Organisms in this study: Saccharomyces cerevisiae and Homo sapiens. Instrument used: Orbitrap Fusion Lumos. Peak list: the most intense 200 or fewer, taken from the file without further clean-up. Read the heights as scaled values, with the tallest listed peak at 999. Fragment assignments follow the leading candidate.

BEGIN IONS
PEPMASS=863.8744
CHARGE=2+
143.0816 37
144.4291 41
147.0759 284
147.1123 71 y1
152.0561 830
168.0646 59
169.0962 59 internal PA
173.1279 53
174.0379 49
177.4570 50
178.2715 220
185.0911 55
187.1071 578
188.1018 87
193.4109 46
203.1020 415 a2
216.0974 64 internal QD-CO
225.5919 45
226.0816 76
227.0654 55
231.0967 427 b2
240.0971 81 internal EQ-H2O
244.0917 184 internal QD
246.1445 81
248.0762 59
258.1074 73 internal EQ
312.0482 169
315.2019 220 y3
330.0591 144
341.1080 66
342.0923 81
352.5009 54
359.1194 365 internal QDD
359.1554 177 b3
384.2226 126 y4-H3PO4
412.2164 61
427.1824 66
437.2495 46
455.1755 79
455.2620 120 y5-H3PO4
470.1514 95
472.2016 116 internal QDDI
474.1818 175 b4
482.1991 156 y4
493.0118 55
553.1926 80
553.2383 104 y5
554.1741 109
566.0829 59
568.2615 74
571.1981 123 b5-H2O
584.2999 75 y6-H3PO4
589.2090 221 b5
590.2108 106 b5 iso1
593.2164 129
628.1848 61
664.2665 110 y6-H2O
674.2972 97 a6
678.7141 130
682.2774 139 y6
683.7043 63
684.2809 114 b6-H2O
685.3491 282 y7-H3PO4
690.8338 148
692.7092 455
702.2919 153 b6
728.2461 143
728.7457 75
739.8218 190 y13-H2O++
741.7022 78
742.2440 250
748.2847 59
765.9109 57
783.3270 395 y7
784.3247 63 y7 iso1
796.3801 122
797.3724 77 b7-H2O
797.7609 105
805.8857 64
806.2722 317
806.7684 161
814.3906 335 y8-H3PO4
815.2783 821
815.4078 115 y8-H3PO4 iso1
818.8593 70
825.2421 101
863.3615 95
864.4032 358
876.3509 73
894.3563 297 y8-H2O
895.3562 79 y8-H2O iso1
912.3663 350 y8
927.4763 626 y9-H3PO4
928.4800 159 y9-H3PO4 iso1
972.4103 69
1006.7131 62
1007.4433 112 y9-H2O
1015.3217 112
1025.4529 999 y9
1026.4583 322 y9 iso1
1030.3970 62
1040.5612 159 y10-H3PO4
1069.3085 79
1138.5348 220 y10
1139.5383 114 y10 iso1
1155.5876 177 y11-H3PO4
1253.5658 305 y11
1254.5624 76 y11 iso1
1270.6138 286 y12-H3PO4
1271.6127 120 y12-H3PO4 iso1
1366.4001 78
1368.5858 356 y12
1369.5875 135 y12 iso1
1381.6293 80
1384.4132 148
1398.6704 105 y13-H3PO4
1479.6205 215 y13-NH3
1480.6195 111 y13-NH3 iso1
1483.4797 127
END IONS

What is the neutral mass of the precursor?
It is 1725.734 Da, since (m/z − 1.00728) × 2 gives that value.

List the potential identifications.
TEQDDILETEAS(ph)PAK
Reliability: 99%

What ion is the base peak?
m/z 1025.4529 corresponds to y9, i.e. the last 9 residues (LETEASPAK), charge 1+.

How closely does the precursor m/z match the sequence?
The m/z calculates to 863.8746, so the error is -0.2 ppm.

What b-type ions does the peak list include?
b2, b3, b4, b5 and b6.